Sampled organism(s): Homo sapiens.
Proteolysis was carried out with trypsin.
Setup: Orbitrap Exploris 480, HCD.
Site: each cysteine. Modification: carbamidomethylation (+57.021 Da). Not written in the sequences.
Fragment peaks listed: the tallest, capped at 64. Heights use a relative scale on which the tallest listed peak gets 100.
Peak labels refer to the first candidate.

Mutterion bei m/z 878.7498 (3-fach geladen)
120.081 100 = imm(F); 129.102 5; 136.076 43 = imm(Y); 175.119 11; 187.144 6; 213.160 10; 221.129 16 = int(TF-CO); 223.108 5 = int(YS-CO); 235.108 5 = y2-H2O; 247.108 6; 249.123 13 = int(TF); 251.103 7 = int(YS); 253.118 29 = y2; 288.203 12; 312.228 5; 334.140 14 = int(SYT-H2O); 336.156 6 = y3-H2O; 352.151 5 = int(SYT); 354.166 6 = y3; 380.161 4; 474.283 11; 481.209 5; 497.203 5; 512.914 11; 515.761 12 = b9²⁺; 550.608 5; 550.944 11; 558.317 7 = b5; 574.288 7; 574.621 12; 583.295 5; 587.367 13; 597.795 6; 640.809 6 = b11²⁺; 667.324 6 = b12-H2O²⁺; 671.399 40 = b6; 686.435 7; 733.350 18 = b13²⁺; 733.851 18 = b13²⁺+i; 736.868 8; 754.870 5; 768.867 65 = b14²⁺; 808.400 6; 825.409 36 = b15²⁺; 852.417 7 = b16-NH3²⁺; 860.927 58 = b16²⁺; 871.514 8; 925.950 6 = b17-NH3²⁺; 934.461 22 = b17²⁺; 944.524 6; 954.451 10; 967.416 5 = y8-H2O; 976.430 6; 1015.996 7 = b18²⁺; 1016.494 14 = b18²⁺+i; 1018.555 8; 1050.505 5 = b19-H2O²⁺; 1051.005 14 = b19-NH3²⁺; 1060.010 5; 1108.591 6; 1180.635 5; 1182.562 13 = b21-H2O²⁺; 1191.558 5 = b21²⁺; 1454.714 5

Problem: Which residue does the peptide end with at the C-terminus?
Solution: Serine, symbol S.

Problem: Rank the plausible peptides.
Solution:
1. HIGHLLPM[Oxidation]DYSANAIAFYSYTFS (very strong, 99%)
Looks chimeric with: STHALSEVEVESDSFM[Oxidation]NAVLWLR (3+), giving 175.119 = y1; 288.203 = y2; 474.283 = y3; 587.367 = y4; 686.435 = y5; 871.514 = y7; 954.451 = b9; 1018.555 = y8; 1454.714 = y12